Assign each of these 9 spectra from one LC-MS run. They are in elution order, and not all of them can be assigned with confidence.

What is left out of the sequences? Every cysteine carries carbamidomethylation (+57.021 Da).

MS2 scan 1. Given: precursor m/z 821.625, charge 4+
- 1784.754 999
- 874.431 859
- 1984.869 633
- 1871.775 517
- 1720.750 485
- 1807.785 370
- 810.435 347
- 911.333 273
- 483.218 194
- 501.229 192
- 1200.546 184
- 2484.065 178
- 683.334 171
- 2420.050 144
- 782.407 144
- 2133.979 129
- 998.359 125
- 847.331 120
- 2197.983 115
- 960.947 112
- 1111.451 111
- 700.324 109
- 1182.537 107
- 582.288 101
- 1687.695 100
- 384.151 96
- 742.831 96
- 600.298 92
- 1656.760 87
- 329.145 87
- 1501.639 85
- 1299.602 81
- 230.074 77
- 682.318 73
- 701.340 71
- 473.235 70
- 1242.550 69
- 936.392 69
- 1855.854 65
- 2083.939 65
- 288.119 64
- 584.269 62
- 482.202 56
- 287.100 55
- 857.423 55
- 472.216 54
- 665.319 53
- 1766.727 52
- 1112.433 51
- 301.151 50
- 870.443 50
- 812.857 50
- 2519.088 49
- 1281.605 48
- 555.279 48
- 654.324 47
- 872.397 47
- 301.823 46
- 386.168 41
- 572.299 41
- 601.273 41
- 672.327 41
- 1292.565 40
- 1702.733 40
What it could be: {"TADGGVVTVGGGDGGVLSPGEGGM(+15.99)NHDPM(+15.99)NGAGRR": 0.90}
Chemical formula: C130H211N45O51S2 | Intensity explained: 76% | Neutral mass: 3282.471 Da
Peak identities:
| m/z | ion |
|---|---|
| 1784.754 | y17 |
| 874.431 | y8 |
| 1984.869 | y19 |
| 1871.775 | y18 |
| 1720.750 | y17-64 |
| 1807.785 | y18-64 |
| 810.435 | y8-64 |
| 483.218 | b6-18 |
| 501.229 | b6 |
| 1200.546 | b15 |
| 2484.065 | y26 |
| 683.334 | b8-18 |
| 782.407 | b9-18 |
| 2133.979 | y22-64 |
| 2197.983 | y22 |
| 1182.537 | b15-18 |
| 582.288 | b7-18 |
| 1687.695 | y16 |
| 384.151 | b5-18 |
| 600.298 | b7 |
| 329.145 | DGGV internal |
| 1501.639 | y14 |
| 1299.602 | b16 |
| 701.340 | b8 |
| 473.235 | a6 |
| 1242.550 | y26^2 |
| 936.392 | y18^2 |
| 2083.939 | y20 |
| 288.119 | b3 |
| 482.202 | y13^3 |
| 287.100 | GGGD internal |
| 857.423 | b10 |
| 1766.727 | y17-18 |
| 1281.605 | b16-18 |
| 572.299 | a7 |

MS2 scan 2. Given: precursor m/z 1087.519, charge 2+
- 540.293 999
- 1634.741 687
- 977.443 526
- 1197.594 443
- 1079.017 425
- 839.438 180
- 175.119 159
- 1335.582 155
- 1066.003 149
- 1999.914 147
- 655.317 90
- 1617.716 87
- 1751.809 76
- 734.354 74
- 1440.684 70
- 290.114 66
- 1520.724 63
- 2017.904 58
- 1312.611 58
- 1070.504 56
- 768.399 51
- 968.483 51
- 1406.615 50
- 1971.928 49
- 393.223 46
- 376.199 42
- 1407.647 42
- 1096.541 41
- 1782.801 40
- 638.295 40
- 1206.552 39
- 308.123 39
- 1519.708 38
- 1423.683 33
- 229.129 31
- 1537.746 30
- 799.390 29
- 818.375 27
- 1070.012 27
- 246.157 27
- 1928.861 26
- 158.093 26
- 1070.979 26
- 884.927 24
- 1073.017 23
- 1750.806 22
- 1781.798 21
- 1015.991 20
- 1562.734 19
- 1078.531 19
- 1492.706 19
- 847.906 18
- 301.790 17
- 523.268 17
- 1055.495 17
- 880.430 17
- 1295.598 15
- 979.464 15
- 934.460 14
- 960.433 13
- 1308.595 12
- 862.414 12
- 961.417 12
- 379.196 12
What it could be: {"GSYVGNRQDTQEAIDFFAR": 0.99}
Chemical formula: C94H140N28O32 | Intensity explained: 85% | Neutral mass: 2173.023 Da
Peak identities:
| m/z | ion |
|---|---|
| 540.293 | y4 |
| 1634.741 | b15 |
| 977.443 | b9 |
| 1197.594 | y10 |
| 1079.017 | prec-17^2 |
| 839.438 | y7 |
| 175.119 | y1 |
| 1335.582 | b12 |
| 1999.914 | b18 |
| 655.317 | y5 |
| 1617.716 | b15-17 |
| 734.354 | b7 |
| 1440.684 | y12 |
| 290.114 | b3-18 |
| 1520.724 | b14+i |
| 1312.611 | y11 |
| 768.399 | y6 |
| 968.483 | y8 |
| 1406.615 | b13 |
| 393.223 | y3 |
| 376.199 | y3-17 |
| 1096.541 | y9 |
| 1782.801 | b16+i |
| 638.295 | y5-17 |
| 1206.552 | b11 |
| 308.123 | b3 |
| 1519.708 | b14 |
| 229.129 | y2-17 |
| 246.157 | y2 |
| 1928.861 | b17 |
| 158.093 | y1-17 |
| 1750.806 | y15-17 |
| 1781.798 | b16 |
| 523.268 | y4-17 |
| 1295.598 | y11-17 |
| 862.414 | b8 |

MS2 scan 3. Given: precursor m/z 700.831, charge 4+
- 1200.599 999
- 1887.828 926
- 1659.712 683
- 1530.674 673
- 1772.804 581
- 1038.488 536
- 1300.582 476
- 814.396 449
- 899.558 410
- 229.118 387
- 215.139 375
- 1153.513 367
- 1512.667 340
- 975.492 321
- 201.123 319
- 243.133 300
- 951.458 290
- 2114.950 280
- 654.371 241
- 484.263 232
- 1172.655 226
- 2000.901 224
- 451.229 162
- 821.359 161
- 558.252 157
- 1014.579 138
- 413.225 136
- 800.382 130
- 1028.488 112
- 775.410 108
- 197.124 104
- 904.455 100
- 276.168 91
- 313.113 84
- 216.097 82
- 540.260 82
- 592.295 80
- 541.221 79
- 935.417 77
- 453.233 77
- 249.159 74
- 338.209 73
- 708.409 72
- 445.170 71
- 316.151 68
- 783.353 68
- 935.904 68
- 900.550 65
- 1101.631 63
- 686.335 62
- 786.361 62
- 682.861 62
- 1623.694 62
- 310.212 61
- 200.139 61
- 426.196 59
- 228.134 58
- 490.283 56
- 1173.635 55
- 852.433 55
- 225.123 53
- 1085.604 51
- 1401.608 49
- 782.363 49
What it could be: {"ELIDSQNLDLEETFDSHCGIAHTR": 0.90}
Chemical formula: C117H182N34O44S | Intensity explained: 65% | Neutral mass: 2799.295 Da
Peak identities:
| m/z | ion |
|---|---|
| 1887.828 | y16 |
| 1659.712 | y14 |
| 1530.674 | y13 |
| 1772.804 | y15 |
| 1038.488 | y9 |
| 1300.582 | y11 |
| 814.396 | y7 |
| 215.139 | a2 |
| 1153.513 | y10 |
| 1512.667 | y13-18 |
| 243.133 | b2 |
| 951.458 | y8 |
| 2114.950 | y18 |
| 654.371 | y6 |
| 484.263 | y4 |
| 2000.901 | y17 |
| 821.359 | y14-18^2 |
| 413.225 | y3 |
| 800.382 | b7 |
| 1028.488 | b9 |
| 276.168 | y2 |
| 216.097 | SQ internal |
| 540.260 | b5-18 |
| 935.417 | y16-18^2 |
| 453.233 | b4-18 |
| 338.209 | b3-18 |
| 445.170 | DSQN internal |
| 783.353 | b7-17 |
| 935.904 | y16-17^2 |
| 686.335 | b6 |
| 200.139 | NL-28 internal |
| 228.134 | NL internal |
| 225.123 | b2-18 |
| 782.363 | b7-18 |
Further peaks fit a co-eluting peptide: VESADPSLLSLAAK (2+), giving b2 229.118, b3 316.151, y9 899.558, y10 1014.579, y12 1172.655

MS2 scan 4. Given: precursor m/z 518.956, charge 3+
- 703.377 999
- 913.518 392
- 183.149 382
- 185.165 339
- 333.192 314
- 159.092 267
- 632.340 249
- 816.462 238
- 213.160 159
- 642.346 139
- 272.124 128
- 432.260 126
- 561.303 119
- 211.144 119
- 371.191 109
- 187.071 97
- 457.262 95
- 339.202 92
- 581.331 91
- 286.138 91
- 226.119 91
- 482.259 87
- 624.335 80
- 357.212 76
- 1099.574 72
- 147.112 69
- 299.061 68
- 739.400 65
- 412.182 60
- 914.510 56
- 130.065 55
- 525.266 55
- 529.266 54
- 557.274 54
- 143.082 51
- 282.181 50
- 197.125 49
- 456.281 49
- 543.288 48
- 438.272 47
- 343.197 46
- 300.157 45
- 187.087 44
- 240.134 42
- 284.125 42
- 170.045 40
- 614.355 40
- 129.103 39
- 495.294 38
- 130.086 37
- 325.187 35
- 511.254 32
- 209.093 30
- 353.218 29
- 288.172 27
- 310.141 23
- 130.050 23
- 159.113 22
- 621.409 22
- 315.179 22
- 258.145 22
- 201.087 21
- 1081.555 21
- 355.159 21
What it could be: {"VLGSVGEPIAAEVWK": 0.99}
Chemical formula: C72H115N17O21 | Intensity explained: 86% | Neutral mass: 1553.846 Da
Peak identities:
| m/z | ion |
|---|---|
| 703.377 | y6 |
| 913.518 | y8 |
| 183.149 | PI-28 internal |
| 185.165 | a2 |
| 333.192 | y2 |
| 159.092 | W immonium |
| 632.340 | y5 |
| 816.462 | y7 |
| 213.160 | b2 |
| 642.346 | b7 |
| 272.124 | AAE internal |
| 432.260 | y3 |
| 561.303 | y4 |
| 211.144 | PI internal |
| 371.191 | AAEV internal |
| 187.071 | GE internal |
| 457.262 | y8^2 |
| 339.202 | b4-18 |
| 581.331 | PIAAEV internal |
| 286.138 | VGE internal |
| 482.259 | PIAAE internal |
| 624.335 | b7-18 |
| 357.212 | b4 |
| 1099.574 | y10 |
| 147.112 | y1 |
| 739.400 | b8 |
| 143.082 | AA internal |
| 282.181 | PIA internal |
| 456.281 | b5 |
| 543.288 | y4-18 |
| 438.272 | b5-18 |
| 300.157 | AEV internal |
| 240.134 | LGS-18 internal |
| 284.125 | GEP internal |
| 614.355 | a7 |
| 129.103 | y1-18 |
| 495.294 | b6-18 |
| 130.086 | y1-17 |
| 353.218 | PIAA internal |
| 315.179 | y2-18 |
| 258.145 | LGS internal |
| 201.087 | AE internal |

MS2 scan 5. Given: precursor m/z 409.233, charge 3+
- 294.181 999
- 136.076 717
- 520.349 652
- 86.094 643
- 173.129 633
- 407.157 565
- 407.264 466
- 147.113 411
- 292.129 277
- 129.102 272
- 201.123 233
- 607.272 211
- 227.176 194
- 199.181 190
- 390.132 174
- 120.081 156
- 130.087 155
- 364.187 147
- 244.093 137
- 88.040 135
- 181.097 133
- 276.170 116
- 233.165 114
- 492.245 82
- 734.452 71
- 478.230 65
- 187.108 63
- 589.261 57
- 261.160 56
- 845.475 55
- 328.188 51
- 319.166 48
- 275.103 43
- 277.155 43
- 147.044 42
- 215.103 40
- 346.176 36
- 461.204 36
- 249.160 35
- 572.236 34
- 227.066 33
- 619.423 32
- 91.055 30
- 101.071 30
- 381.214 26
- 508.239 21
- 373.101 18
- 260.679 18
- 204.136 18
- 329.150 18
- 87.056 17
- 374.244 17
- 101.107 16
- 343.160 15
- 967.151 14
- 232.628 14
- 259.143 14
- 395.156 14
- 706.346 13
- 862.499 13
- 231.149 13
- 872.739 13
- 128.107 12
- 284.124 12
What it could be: {"SLYQDVLIFK": 0.99}
Chemical formula: C59H92N12O16 | Intensity explained: 90% | Neutral mass: 1224.677 Da
Peak identities:
| m/z | ion |
|---|---|
| 294.181 | y2 |
| 136.076 | Y immonium |
| 520.349 | y4 |
| 86.094 | L/I immonium |
| 173.129 | a2 |
| 407.157 | YQD internal |
| 407.264 | y3 |
| 147.113 | y1 |
| 292.129 | YQ internal |
| 129.102 | y1-18 |
| 201.123 | b2 |
| 607.272 | b5 |
| 227.176 | LI internal |
| 199.181 | LI-28 internal |
| 120.081 | F immonium |
| 130.087 | y1-17 |
| 364.187 | b3 |
| 244.093 | QD internal |
| 88.040 | D immonium |
| 276.170 | y2-18 |
| 233.165 | IF-28 internal |
| 492.245 | b4 |
| 734.452 | y6 |
| 187.108 | DV-28 internal |
| 589.261 | b5-18 |
| 261.160 | IF internal |
| 845.475 | y7-17 |
| 328.188 | DVL internal |
| 277.155 | y2-17 |
| 215.103 | DV internal |
| 346.176 | b3-18 |
| 619.423 | y5 |
| 101.071 | Q immonium |
| 260.679 | y4^2 |
| 204.136 | y3^2 |
| 374.244 | LIF internal |
| 101.107 | K immonium |
| 343.160 | QDV internal |
| 706.346 | b6 |
| 862.499 | y7 |

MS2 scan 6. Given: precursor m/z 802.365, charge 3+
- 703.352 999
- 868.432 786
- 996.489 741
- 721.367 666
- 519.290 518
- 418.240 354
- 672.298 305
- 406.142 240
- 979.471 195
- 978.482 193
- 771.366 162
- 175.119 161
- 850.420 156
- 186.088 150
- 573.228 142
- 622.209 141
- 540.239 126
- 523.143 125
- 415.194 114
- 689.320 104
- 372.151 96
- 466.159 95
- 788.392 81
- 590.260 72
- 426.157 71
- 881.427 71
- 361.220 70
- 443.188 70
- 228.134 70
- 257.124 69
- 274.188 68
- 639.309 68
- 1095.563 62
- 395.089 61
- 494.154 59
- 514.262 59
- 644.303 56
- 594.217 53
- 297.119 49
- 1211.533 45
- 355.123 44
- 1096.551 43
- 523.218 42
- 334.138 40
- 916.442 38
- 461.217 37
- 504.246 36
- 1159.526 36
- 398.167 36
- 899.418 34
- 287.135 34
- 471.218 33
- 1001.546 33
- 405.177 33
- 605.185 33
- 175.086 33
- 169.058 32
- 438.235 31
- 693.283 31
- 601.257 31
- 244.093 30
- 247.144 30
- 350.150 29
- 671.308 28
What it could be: {"(-17.03)-QFM(+15.99)IQGGDFTAGNGTGGESIYGAK": 0.60}
Neutral mass: 2404.073 Da
Peak identities:
| m/z | ion |
|---|---|
| 406.142 | b3 |
| 881.427 | y9 |
| 438.235 | y4 |

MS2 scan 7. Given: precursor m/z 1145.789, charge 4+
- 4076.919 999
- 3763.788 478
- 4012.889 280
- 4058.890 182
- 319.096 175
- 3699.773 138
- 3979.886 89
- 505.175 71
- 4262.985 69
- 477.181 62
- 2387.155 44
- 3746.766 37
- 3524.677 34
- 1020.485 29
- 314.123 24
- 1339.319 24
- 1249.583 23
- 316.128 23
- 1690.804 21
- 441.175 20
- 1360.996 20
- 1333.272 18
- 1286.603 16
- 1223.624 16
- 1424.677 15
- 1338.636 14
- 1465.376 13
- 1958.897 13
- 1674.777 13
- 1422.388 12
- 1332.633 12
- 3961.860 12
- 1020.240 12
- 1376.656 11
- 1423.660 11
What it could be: {"(+42.01)-M(+15.99)EWPSEPAAAERPPSSSPLDLSVENAVNHHFNELNFLM(+15.99)SR": 0.60}
Neutral mass: 4579.127 Da
Peak identities:
| m/z | ion |
|---|---|
| 4058.890 | b36 |
| 319.096 | b2 |
| 505.175 | b3 |
| 477.181 | a3 |
| 2387.155 | y20 |
| 441.175 | b3-64 |
| 1286.603 | y10 |
| 1958.897 | y16 |
| 1674.777 | y13 |
| 3961.860 | y36-17 |
| 1423.660 | y11 |

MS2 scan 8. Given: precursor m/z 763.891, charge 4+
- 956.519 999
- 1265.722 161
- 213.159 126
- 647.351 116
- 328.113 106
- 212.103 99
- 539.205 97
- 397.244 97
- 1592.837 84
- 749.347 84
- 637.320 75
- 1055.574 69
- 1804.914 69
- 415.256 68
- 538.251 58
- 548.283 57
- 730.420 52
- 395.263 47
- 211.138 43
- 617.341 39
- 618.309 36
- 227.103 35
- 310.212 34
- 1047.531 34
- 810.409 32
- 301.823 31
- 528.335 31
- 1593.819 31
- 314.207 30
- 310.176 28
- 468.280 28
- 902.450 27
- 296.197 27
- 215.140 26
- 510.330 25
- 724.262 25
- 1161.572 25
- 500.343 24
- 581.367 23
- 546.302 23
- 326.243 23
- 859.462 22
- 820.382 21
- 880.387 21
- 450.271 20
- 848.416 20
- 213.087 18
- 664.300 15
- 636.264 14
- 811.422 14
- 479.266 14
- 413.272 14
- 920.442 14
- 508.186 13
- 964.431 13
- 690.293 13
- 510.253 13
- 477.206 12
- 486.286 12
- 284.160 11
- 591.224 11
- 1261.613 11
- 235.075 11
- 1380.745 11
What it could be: {"VLLSICSM(+15.99)LTDPNPDDPLVPEIAHVYK": 0.99}
Chemical formula: C136H218N32O43S2 | Intensity explained: 73% | Neutral mass: 3051.535 Da
Peak identities:
| m/z | ion |
|---|---|
| 956.519 | y8 |
| 1265.722 | y11 |
| 213.159 | b2 |
| 647.351 | PEIAHV internal |
| 328.113 | PDD internal |
| 212.103 | PN internal |
| 539.205 | PNPDD internal |
| 1592.837 | y14 |
| 637.320 | PDDPLV internal |
| 1055.574 | y9 |
| 538.251 | PDDPL internal |
| 548.283 | PEIAH internal |
| 730.420 | y6 |
| 395.263 | b4-18 |
| 617.341 | y5 |
| 227.103 | PE internal |
| 310.212 | PLV internal |
| 314.207 | LLS internal |
| 310.176 | y2 |
| 296.197 | LLS-18 internal |
| 215.140 | LT internal |
| 546.302 | y4 |
| 326.243 | b3 |
| 859.462 | y7 |
| 213.087 | DP internal |
| 636.264 | PNPDDP internal |
| 413.272 | b4 |
| 920.442 | b8 |
| 508.186 | ICSM(+15.99) internal |
| 235.075 | SM(+15.99) internal |
| 1380.745 | y12 |

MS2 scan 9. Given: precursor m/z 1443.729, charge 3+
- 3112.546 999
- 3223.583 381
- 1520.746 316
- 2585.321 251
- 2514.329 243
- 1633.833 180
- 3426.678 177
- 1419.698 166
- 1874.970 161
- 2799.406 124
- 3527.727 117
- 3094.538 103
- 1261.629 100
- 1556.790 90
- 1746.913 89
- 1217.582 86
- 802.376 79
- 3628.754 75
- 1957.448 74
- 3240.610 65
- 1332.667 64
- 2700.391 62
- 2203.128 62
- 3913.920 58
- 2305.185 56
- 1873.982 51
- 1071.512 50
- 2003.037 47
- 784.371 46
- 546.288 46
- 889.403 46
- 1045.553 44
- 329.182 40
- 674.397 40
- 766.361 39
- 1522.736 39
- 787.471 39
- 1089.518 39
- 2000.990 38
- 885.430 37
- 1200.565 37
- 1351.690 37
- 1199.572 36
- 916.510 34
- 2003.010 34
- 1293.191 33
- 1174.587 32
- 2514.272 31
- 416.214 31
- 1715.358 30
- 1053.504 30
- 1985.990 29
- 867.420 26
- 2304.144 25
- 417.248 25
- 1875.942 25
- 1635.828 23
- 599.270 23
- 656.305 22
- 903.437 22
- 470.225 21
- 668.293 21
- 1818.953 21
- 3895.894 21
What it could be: {"TVQSPTSTTWQPTDVDAPITSLQGALITSASEEEIKEIER": 0.99}
Chemical formula: C186H302N48O70 | Intensity explained: 87% | Neutral mass: 4328.165 Da
Peak identities:
| m/z | ion |
|---|---|
| 3112.546 | y29 |
| 3223.583 | y30-17 |
| 1520.746 | y13 |
| 2585.321 | y24 |
| 2514.329 | y23 |
| 1633.833 | y14 |
| 3426.678 | y31 |
| 1419.698 | y12 |
| 1874.970 | y17 |
| 2799.406 | y26 |
| 3527.727 | y32 |
| 3094.538 | y29-18 |
| 1261.629 | y10 |
| 1556.790 | y29^2 |
| 1746.913 | y15 |
| 1217.582 | b11 |
| 3628.754 | y33 |
| 1957.448 | y36^2 |
| 3240.610 | y30 |
| 1332.667 | y11 |
| 2700.391 | y25 |
| 2203.128 | y20 |
| 3913.920 | y36 |
| 1071.512 | b10-18 |
| 2003.037 | y18 |
| 784.371 | b8-18 |
| 546.288 | y4 |
| 1045.553 | y8 |
| 329.182 | b3 |
| 787.471 | y6 |
| 1089.518 | b10 |
| 2000.990 | y37^2 |
| 885.430 | b9-18 |
| 1200.565 | b11-17 |
| 1199.572 | b11-18 |
| 916.510 | y7 |
| 1293.191 | y24^2 |
| 1174.587 | y9 |
| 416.214 | b4 |
| 1985.990 | y18-17 |
| 417.248 | y3 |
| 599.270 | PTDVDA internal |
| 903.437 | b9 |
| 3895.894 | b37-17 |

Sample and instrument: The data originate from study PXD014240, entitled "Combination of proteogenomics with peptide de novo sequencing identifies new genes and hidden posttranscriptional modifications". Species: Sordaria macrospora. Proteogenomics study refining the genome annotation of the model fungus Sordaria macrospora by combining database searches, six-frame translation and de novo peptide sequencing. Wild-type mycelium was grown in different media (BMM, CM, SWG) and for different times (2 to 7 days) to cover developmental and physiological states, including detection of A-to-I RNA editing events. Experimental condition: strain: R19027 (wild type); genotype: wild type; genome: PRJNA391581; material: mycelium; time: 7 days; medium: BMM liquid medium; method: trypsin digestion, pH 8. Proteins were subjected to digestion with trypsin.